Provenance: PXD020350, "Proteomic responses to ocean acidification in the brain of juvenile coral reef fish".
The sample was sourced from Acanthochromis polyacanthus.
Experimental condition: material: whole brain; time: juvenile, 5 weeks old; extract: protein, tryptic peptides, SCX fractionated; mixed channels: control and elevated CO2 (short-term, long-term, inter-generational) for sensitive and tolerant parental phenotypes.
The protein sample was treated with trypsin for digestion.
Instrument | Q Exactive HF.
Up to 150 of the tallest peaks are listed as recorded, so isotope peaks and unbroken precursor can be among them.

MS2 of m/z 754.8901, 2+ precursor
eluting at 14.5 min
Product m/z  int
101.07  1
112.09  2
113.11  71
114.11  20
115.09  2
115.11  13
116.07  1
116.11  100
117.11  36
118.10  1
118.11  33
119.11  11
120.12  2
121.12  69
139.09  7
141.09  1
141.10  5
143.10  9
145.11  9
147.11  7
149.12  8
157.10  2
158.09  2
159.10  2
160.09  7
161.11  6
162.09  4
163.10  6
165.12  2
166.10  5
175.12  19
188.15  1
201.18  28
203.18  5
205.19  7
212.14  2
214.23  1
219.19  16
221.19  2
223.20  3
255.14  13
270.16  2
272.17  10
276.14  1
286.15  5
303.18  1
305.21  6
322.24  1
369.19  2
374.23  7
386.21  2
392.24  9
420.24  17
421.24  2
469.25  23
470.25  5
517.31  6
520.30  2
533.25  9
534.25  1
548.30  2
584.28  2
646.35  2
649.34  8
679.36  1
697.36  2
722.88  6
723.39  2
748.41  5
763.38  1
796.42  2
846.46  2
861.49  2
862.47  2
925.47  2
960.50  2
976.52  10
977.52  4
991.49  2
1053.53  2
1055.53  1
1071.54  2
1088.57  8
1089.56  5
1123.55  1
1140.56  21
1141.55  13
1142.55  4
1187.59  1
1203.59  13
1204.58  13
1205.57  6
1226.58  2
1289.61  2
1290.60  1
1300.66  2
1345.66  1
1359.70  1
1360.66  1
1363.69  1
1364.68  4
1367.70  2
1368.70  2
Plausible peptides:
  (itraq8)-SQEVLDM(ox)NPR: almost certain, 99%
Modified residues: an iTRAQ 8-plex tag on the N-terminus and oxidation on M7
Molecular formula: C55[13C]7H105N18[15N]O22S
Precursor mass error: +3.2 ppm
Neutral mass: 1507.766 Da
Interpreted peaks:
ion	m/z
reporter ion	116.11
reporter ion	113.11
reporter ion	121.12
reporter ion	117.11
reporter ion	118.11
y4-CH4SO	469.25
reporter ion	114.11
y1	175.12
reporter ion	115.11
y2-NH3	255.14
reporter ion	119.11
y2	272.17
b6	976.52
y4	533.25
b1	392.24
b3	649.34
parent-CH4SO(2+)	722.88
cleaved tag	305.21
b4	748.41
y4-CH4SO+i	470.25
b2	520.30
y1-NH3	158.09
y3-NH3	369.19
parent-CH4SO(2+)+i	723.39
y3	386.21
R-NH3 immonium	112.09
y6-CH4SO	697.36
b5	861.49
y9-CH4SO	1053.53
y8-CH4SO	925.47
reporter ion	120.12
y5-CH4SO	584.28
y7-CH4SO	796.42
b7	1123.55
reporter ion	118.10
y4+i	534.25
Q immonium	101.07
Likely interfering peptide: (itraq8)-DQNTVETLQR (2+, m/z 754.40): y2 303.18, y4 517.31, b2 548.30, y5 646.35, b4 763.38, y7 846.46, y8 960.50, b6 991.49, y9 1088.57